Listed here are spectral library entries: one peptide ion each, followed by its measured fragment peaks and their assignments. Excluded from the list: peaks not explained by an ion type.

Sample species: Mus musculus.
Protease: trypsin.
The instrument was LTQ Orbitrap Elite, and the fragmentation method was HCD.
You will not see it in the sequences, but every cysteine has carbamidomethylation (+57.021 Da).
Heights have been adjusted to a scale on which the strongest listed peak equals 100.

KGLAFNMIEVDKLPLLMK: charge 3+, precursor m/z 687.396
120.081 17 imm. F
129.102 100 y1-H2O
130.086 24 y1-NH3
147.113 35 y1
183.149 14 LP-CO internal
211.144 27 LP internal
242.150 9 GLA internal
244.129 15 DK internal
262.118 9 FN internal
278.153 42 y2
324.228 31 LPL internal
370.244 13 b4
391.237 18 y3
517.313 12 b5
601.374 85 y5
614.329 20 b6-NH3
631.355 34 b6
714.459 24 y6
730.401 9 b13^2
745.368 11 b7-NH3
762.396 53 b7
842.556 13 y7
875.480 18 b8
957.580 26 y8
1004.521 24 b9
1056.649 17 y9
1185.687 25 y10
1218.617 13 b11
Certainty: confident

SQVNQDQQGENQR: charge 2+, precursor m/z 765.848
175.119 10 y1
199.071 6 b2-NH3
214.118 4 VN internal
216.098 100 b2
243.109 7 NQ internal
303.177 8 y2
315.165 15 b3
342.178 3 QVN internal
358.136 3 NQD internal
417.221 19 y3
429.211 5 b4
457.207 3 VNQD internal
546.263 4 y4
586.263 3 y5-NH3
603.285 44 y5
713.331 4 y6-H2O
714.318 6 y6-NH3
731.343 18 y6
756.838 3 precursor-H2O^2
757.343 3 precursor-H2O^2+i
842.376 10 y7-NH3
859.401 25 y7
957.405 4 y8-NH3
974.428 30 y8
1085.468 8 y9-NH3
1102.491 16 y9
1199.500 9 y10-NH3
1216.531 39 y10
1298.568 5 y11-NH3
1315.595 16 y11
Certainty: confident